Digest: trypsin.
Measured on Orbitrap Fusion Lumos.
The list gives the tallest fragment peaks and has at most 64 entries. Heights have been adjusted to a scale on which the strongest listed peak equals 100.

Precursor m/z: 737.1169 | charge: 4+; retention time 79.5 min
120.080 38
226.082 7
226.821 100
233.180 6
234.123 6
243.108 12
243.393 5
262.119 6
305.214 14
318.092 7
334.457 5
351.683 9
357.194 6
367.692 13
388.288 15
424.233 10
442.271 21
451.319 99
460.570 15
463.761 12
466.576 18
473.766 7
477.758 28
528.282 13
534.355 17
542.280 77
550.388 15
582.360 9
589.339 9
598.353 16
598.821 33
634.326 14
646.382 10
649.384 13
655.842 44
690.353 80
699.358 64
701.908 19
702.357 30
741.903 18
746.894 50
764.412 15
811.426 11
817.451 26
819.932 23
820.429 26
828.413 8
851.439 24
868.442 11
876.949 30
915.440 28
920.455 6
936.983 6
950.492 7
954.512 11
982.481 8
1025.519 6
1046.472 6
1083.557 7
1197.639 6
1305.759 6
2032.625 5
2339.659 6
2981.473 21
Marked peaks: 451.319 is y1 +K[TMTpro], 598.353 is y2 +M[Oxidation], 357.194 is y3(2+) +D, 828.413 is y4 +D, 915.440 is y5 +S, 1046.472 is y6 +M, 442.271 is b1 +[TMTpro]-H, 589.339 is b2 +F, 817.451 is b4 +ID, 954.512 is b5 +H, 477.758 is b5(2+), 1083.557 is b6 +E, 542.280 is b6(2+), 598.821 is b7(2+) +I, 655.842 is b8(2+) +N, 699.358 is b9(2+) +S, 466.576 is b9(3+), 819.932 is b11(2+) +IQ, 876.949 is b12(2+) +N, 950.492 is b13(2+) +F, 534.355 is y2-CH4SO, 649.384 is y3-CH4SO, 764.412 is y4-CH4SO, 851.439 is y5-CH4SO, 690.353 is b9-H2O(2+), 746.894 is b10-H2O(2+), 868.442 is b12-NH3(2+), 982.481 is p(3+), 234.123 is int(NF-CO), 243.108 is int(QN), 262.119 is int(NF), 318.092 is int(SDD), 120.080 is imm. F, 305.214 is cleaved tag, 820.429 is b11(2+) M+1
Suggested sequence: [TMTpro]-HFIDHEINSIQNFMSDDM[Oxidation]K[TMTpro] (99%)
Error: +1.4 ppm | Intensity explained: 69% | Neutral mass: 2944.438 Da